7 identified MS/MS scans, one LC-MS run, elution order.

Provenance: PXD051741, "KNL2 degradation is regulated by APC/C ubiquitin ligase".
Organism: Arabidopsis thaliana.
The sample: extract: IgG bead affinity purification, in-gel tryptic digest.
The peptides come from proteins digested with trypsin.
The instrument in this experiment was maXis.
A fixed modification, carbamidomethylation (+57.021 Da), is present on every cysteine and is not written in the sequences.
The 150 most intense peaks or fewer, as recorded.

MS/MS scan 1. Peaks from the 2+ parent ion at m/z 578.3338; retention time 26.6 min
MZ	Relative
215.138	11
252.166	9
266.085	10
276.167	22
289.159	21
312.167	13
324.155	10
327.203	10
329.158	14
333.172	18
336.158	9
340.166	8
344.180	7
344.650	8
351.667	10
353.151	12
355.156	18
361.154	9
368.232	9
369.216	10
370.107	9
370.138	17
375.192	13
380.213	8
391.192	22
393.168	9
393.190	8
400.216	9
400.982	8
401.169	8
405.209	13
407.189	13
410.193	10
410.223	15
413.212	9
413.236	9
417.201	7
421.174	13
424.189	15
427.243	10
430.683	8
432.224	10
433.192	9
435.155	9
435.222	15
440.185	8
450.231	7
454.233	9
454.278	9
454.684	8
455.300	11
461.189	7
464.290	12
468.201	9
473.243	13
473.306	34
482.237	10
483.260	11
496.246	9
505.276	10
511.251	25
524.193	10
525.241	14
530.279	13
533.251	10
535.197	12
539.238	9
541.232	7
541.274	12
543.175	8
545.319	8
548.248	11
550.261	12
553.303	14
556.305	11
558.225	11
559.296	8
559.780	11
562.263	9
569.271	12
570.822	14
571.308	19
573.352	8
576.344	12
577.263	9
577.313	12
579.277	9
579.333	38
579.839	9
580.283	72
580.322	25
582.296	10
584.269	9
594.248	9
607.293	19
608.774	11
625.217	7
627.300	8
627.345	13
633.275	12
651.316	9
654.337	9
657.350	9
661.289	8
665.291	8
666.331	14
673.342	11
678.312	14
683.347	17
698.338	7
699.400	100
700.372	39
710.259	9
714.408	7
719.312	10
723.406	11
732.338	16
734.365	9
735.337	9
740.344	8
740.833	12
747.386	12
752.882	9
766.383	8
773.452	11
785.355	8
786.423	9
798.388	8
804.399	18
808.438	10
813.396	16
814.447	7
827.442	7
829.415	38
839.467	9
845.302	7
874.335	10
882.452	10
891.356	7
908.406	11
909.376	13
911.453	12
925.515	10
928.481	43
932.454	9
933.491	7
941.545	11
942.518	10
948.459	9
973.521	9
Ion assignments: 473.306 = y4, 699.400 = y6 +PE, 215.138 = b2 +TL, 344.180 = b3 +E, 505.276 = b9++, 455.300 = y4-H2O
Ranking:
- TLEIPEPTKK: high, 90%
PTMs: none
Matched intensity: 9%
Cleavages seen: 5 of 9

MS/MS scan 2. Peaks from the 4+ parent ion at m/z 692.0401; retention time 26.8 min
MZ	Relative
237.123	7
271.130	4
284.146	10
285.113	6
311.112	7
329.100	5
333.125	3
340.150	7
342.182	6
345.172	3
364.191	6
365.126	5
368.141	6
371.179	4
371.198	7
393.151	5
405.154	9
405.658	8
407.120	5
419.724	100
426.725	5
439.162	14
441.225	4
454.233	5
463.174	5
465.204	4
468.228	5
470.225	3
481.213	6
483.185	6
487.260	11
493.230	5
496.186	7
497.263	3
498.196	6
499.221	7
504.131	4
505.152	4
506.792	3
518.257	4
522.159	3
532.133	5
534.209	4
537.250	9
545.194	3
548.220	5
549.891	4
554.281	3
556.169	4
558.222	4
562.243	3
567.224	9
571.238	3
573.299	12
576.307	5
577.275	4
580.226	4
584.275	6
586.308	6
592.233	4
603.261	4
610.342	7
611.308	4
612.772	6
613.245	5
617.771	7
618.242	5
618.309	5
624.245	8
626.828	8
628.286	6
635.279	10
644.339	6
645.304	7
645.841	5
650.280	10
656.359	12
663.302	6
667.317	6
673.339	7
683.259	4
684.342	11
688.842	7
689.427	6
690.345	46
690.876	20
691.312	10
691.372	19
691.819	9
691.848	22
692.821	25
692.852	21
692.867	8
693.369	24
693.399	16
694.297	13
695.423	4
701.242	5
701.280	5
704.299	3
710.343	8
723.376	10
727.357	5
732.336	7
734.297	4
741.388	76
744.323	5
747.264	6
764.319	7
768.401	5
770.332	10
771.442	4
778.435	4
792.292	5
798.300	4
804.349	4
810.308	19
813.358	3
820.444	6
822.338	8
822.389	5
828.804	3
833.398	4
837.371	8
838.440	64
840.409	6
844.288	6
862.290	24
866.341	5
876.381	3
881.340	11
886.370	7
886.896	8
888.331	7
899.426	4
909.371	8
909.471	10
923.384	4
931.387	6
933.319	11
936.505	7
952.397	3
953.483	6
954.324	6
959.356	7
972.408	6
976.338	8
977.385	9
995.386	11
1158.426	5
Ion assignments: 573.299 = y7, 644.339 = y8 +A, 741.388 = y9 +P, 371.198 = y9++, 838.440 = y10 +P, 419.724 = y10++, 909.471 = y11 +A, 439.162 = b3 +M(+15.99)YQ, 496.186 = b4 +G, 567.224 = b5 +A, 624.245 = b6 +G, 810.308 = b8 +GE, 881.340 = b9 +A, 995.386 = b11 +GG, 723.376 = y9-H2O, 764.319 = y17-H2O++, 792.292 = b8-H2O, 931.387 = b11-CH4SO, 977.385 = b11-H2O, 407.120 = internal SGM(+15.99)D
Ranking:
- M(+15.99)YQGAGGEAGGPGASGM(+15.99)DDDAPPASGGAGPK: high, 90%
PTMs: oxidation on M1 and oxidation on M17
Matched intensity: 30%
Cleavages seen: 12 of 30

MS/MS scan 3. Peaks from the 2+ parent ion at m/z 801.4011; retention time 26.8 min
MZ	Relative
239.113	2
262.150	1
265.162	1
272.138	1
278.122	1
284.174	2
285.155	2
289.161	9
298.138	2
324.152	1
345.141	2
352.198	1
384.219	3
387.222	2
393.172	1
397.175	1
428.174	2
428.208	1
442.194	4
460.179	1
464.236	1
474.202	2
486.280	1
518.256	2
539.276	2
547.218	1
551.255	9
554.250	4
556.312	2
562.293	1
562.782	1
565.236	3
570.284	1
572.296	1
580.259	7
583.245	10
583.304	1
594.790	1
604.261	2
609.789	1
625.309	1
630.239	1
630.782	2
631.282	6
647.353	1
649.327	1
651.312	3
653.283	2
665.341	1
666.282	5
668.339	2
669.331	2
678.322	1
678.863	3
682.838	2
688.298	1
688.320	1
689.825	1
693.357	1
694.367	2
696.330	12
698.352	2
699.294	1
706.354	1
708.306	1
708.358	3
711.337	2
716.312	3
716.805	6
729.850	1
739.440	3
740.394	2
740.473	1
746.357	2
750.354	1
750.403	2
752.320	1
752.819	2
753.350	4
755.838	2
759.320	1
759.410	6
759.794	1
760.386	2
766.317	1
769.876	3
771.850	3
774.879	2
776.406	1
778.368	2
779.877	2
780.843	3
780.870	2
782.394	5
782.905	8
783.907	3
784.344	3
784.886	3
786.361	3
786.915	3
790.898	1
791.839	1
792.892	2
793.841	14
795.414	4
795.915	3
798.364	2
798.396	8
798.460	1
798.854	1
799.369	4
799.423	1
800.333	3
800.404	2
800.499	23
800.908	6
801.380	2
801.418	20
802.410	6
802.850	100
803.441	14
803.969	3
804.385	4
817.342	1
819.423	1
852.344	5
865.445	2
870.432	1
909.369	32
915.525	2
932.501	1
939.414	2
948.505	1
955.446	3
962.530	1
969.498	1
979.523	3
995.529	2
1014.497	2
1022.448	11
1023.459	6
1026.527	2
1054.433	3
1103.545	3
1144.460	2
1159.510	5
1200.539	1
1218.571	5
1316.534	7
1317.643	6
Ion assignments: 284.174 = y2 +HK, 647.353 = y5 +VYT, 1103.545 = y10, 1218.571 = y11 +D, 609.789 = y11++, 1317.643 = y12 +V, 285.155 = b3 +GQV, 384.219 = b4 +V, 955.446 = b10, 653.283 = b7-H2O, 1200.539 = b12-NH3
Ranking:
- GQVVDGDNGIVYTHK: high, 90%
PTMs: none
Matched intensity: 5%
Cleavages seen: 5 of 14

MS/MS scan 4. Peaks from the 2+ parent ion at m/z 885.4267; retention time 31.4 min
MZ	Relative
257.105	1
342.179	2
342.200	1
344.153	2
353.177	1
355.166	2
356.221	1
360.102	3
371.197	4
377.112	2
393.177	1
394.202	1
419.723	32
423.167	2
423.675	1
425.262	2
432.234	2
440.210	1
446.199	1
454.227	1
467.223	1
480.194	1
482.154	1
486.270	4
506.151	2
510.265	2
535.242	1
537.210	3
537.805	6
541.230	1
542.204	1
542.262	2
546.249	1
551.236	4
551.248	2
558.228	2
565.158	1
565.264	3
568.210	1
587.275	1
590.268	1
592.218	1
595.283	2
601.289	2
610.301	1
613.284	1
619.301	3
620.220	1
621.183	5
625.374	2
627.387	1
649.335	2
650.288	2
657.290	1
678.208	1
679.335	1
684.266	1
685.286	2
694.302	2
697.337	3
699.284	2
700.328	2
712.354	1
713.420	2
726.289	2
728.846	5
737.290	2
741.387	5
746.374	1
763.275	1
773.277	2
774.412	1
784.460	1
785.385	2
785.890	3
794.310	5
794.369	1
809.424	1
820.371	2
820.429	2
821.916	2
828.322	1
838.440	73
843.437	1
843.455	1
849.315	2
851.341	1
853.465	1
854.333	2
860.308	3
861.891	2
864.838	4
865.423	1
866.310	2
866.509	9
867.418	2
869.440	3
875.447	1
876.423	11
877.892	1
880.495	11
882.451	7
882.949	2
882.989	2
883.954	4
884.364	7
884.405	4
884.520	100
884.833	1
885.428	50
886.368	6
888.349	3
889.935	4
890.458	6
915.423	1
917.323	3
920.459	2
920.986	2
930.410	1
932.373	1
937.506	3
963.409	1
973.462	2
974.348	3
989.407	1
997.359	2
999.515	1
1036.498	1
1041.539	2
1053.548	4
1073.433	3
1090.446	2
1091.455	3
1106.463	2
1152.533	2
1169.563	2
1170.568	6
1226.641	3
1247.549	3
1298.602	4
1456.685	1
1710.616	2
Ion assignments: 425.262 = y3 +HLR, 625.374 = y5 +SI, 880.495 = y8 +PAS, 1169.563 = y10 +EC, 1298.602 = y11 +E, 700.328 = y12++ +T, 1456.685 = y13 +G, 728.846 = y13++, 785.385 = y14++ +I, 371.197 = b4, 601.289 = b6 +TE, 432.234 = y8-NH3++, 1152.533 = y10-NH3, 353.177 = b4-H2O, 454.227 = b5-H2O, 876.423 = parent-H2O++, 885.428 = parent++, 785.890 = y14++ iso1
Ranking:
- EAIGTEECPASSIHLR: high, 90%
PTMs: only the fixed ones
Matched intensity: 18%
Cleavages seen: 8 of 15

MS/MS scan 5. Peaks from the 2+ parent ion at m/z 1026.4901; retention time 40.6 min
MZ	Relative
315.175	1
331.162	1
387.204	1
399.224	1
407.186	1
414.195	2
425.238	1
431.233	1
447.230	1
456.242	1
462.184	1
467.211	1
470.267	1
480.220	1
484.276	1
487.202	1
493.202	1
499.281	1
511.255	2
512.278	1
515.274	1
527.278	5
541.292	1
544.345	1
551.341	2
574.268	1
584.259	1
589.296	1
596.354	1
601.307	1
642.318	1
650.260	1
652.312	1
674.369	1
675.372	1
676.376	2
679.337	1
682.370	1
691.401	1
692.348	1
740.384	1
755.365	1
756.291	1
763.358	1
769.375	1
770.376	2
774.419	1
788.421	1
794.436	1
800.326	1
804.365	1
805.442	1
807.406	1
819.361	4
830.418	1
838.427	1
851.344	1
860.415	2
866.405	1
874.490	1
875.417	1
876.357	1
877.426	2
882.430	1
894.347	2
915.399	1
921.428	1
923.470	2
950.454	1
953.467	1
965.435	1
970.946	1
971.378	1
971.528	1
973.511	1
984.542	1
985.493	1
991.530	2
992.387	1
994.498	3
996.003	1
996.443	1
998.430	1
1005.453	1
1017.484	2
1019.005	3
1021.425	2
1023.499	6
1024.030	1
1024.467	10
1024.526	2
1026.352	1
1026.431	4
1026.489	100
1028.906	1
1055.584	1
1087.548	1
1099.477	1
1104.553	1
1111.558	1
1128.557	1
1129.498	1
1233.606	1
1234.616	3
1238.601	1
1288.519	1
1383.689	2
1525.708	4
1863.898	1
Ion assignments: 819.361 = y7, 1129.498 = y9 +YF, 1525.708 = y13, 763.358 = y13++, 921.428 = y17++, 399.224 = b4, 456.242 = b5 +G, 527.278 = b6 +A, 794.436 = b9 +PVA, 923.470 = b10 +E, 1233.606 = b12 +YF, 487.202 = y4-NH3, 755.365 = y7-CH4SO, 1383.689 = b14-H2O, 499.281 = a6, 1017.484 = parent-H2O++, 1026.489 = parent++
Ranking:
- LPTSGAPVAEYFPAM(+15.99)EEAR: high, 90%
PTMs: oxidation on M15
Matched intensity: 53%
Cleavages seen: 7 of 18

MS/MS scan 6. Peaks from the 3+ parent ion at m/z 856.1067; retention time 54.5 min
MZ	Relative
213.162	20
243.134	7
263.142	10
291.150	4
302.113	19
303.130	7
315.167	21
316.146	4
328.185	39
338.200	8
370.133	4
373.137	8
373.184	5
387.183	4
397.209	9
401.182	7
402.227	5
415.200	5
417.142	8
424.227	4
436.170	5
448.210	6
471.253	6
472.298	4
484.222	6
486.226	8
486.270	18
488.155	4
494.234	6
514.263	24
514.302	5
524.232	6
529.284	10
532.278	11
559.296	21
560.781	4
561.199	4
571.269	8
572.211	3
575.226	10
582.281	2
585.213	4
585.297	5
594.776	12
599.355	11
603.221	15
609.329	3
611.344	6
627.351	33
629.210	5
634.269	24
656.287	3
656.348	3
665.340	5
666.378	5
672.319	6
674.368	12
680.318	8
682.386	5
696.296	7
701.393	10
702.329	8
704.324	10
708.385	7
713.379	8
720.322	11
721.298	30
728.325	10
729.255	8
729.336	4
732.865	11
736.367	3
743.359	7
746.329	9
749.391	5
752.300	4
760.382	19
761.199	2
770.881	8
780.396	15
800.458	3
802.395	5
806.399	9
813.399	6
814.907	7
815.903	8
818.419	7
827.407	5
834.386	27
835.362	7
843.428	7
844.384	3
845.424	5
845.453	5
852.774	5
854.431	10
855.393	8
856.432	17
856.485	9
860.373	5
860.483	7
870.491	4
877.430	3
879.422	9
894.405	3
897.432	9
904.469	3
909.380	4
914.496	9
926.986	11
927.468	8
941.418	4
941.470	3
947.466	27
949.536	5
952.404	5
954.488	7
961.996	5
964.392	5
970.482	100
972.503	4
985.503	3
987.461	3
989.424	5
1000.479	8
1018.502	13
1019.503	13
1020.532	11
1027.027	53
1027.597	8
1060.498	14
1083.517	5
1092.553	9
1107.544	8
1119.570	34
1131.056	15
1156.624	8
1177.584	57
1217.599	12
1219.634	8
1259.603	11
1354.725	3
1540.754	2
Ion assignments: 397.209 = y3 +YSK, 611.344 = y5 +TI, 708.385 = y6 +P, 845.453 = y7 +H, 1219.634 = y11, 926.986 = y16++, 970.482 = y17++ +S, 1027.027 = y18++ +L, 1177.584 = y20++ +DW, 818.419 = y21+++ +V, 213.162 = b2 +LV, 328.185 = b3 +D, 514.263 = b4 +W, 627.351 = b5 +L, 843.428 = b7 +SE, 1018.502 = y18-NH3++, 609.329 = b5-H2O, 486.270 = a4, 599.355 = a5, 401.182 = internal VDW, 415.200 = internal DWL
Ranking:
- LVDWLSEYDILLSSSHPTIYSK: very high, 99%
PTMs: none
Matched intensity: 31%
Cleavages seen: 12 of 21

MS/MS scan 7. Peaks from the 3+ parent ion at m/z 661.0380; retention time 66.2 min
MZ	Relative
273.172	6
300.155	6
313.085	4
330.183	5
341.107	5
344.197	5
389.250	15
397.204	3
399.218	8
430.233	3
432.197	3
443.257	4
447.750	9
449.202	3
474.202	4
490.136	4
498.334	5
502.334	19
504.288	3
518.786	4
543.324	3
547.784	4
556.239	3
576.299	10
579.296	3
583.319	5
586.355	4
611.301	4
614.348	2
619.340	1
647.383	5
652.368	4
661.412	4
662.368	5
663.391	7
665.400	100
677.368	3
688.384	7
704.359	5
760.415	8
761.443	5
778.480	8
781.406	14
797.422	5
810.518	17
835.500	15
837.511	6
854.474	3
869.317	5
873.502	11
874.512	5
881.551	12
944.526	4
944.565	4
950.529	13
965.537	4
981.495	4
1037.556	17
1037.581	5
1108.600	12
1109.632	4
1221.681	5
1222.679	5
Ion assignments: 389.250 = y3 +TLR, 502.334 = y4 +I, 665.400 = y5 +Y, 778.480 = y6 +I, 835.500 = y7 +G, 950.529 = y8 +D, 1037.556 = y9 +S, 1108.600 = y10 +A, 1221.681 = y11 +L, 300.155 = b3 +ALD, 399.218 = b4 +V, 760.415 = b7 +FTL, 873.502 = b8 +L, 647.383 = y5-H2O, 761.443 = y6-NH3, 449.202 = internal DGIY, 874.512 = b8 iso1, 1222.679 = y11 iso1
Ranking:
- ALDVFTLLASDGIYITLR: very high, 99%
PTMs: none
Matched intensity: 53%
Cleavages seen: 11 of 17